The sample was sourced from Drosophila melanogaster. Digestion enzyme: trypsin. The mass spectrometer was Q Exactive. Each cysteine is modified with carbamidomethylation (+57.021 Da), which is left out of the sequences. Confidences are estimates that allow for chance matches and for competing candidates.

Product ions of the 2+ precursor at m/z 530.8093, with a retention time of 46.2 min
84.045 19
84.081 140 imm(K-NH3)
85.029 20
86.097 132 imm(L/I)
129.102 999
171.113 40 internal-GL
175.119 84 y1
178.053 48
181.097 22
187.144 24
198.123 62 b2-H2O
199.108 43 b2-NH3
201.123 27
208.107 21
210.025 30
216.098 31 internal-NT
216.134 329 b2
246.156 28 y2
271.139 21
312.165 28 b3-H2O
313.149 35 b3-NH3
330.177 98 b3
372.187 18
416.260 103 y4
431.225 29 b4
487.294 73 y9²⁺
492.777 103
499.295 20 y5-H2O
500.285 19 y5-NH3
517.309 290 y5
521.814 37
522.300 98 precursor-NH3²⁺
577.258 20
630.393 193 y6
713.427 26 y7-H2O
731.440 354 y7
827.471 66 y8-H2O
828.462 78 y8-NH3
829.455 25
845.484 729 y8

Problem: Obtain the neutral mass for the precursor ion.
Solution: 1059.604 Da = 2 × (m/z − 1.00728).

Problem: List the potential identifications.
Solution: SKNTLTGLAR
P(correct): 99%